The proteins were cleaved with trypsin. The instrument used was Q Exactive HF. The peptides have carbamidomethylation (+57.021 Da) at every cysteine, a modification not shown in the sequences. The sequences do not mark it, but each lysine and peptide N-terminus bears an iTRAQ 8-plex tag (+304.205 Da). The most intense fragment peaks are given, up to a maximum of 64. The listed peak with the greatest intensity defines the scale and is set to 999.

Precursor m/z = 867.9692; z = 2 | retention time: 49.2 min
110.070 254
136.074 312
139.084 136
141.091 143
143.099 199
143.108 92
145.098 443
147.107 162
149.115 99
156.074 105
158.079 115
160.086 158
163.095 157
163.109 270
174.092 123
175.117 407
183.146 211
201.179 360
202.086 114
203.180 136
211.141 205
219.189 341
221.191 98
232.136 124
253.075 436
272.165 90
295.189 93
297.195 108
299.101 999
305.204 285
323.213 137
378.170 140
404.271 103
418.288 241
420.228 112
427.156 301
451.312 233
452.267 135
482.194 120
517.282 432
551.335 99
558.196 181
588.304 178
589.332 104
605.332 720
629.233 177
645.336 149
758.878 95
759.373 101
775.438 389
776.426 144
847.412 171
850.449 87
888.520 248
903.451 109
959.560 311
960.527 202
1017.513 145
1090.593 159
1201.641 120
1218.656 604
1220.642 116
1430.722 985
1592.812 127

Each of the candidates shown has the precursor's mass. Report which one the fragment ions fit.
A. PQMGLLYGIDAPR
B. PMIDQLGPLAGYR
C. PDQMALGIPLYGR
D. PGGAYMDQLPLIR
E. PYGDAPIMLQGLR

C, i.e. PDQMALGIPLYGR. Matched b and y ions per candidate: 1 for A, 1 for B, 9 for C, 1 for D and 1 for E.

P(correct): 90%
What each peak is: 605.332: y5; 1218.656: y11; 517.282: b2; 175.117: y1; 775.438: y7; 136.074: imm Y; 959.560: y9; 888.520: y8; 588.304: y5-NH3; 847.412: b5; 1090.593: y10; 645.336: b3; 1017.513: b7; 378.170: y3-NH3; 232.136: y2; 1201.641: y11-NH3